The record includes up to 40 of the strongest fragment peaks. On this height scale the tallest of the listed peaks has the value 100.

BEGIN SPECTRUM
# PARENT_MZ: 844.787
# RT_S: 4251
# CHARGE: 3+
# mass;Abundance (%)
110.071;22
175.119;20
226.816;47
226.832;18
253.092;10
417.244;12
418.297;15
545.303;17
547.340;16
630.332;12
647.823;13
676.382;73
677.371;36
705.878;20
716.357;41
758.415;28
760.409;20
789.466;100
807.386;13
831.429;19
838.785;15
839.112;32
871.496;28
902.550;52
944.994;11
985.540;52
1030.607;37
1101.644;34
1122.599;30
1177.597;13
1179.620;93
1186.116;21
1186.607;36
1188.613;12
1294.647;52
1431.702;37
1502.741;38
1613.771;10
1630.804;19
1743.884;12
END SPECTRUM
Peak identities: 175.119 (y1), 417.244 (y3), 545.303 (y4), 758.415 (y6), 871.496 (y7), 985.540 (y8), 1122.599 (y9), 1179.620 (y10), 1294.647 (y11), 647.823 (y11++), 1431.702 (y12), 716.357 (y12++), 1502.741 (y13), 1630.804 (y14), 1743.884 (y15), 418.297 (b1), 547.340 (b2), 676.382 (b3), 789.466 (b4), 902.550 (b5), 1030.607 (b6), 1101.644 (b7), 677.371 (b9++), 705.878 (b10++), 831.429 (b12++), 944.994 (b14++), 1613.771 (y14-NH3), 807.386 (y14-NH3++), 838.785 (p-H2O+++), 839.112 (p-NH3+++), 253.092 (int(HD)), 110.071 (imm H)
Candidate sequences:
  (tmtpro)-LEEIIQAHDGHNLNVQLER (confidence 0.99)
Mods: a TMTpro tag on the N-terminus; Share of listed intensity explained: 85%; Order not fixed by the main ion series: L17-E18

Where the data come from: Enzyme used for proteolysis: trypsin. The measurements were made on Orbitrap Fusion Lumos.